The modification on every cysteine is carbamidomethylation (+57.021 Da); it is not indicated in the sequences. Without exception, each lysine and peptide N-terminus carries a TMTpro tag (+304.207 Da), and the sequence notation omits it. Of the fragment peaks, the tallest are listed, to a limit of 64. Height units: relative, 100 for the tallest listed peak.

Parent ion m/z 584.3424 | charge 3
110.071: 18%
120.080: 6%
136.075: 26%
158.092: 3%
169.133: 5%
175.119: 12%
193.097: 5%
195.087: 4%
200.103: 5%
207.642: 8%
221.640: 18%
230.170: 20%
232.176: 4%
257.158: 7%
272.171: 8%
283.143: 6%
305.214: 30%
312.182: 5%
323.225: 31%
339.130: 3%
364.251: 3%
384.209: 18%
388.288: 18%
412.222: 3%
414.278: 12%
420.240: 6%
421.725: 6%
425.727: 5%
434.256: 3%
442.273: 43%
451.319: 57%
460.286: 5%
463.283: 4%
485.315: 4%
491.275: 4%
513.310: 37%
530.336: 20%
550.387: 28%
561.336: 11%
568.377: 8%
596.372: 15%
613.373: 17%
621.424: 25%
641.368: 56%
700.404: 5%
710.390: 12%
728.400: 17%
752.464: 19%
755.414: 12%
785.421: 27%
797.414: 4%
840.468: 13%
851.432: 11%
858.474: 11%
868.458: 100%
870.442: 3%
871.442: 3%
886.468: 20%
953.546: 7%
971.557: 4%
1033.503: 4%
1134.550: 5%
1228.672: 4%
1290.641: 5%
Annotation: y1 = 451.319; y2 = 550.387; y3 = 621.424; y4 = 752.464; b1 = 442.273; b1++ = 221.640; b2 = 513.310; b2++ = 257.158; b3 = 641.368; b4 = 728.400; b5 = 785.421; b6 = 886.468; b3-H2O++ = 312.182; b4-H2O = 710.390; b5-H2O++ = 384.209; b6-H2O = 868.458; b7-H2O++ = 491.275; a1 = 414.278; a2 = 485.315; a3 = 613.373; a4 = 700.404; a6 = 858.474; int. AQ = 200.103; imm. H = 110.071; cleaved tag = 305.214
Possible sequences:
1) HAQSGTIMAVK	confident
Modifications: only the fixed ones
Chemical formula: C64[13C]14H133N17[15N]4O21S
Monoisotopic mass: 1750.0057 Da
Intensity explained: 65%
Backbone bonds with an ion: 10 of 10
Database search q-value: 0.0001
Organism: Mus musculus
Neutral mass: 1750.005 Da

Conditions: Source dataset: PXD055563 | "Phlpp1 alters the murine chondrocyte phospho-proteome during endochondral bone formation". This one is from Mus musculus. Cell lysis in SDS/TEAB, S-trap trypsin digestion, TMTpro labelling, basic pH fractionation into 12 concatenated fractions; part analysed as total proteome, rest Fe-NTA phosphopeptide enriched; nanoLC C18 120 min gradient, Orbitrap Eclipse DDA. Recorded for this sample: material: chondrocytes; extract: total protein (unenriched); fraction: 11. The enzyme used for digestion was trypsin.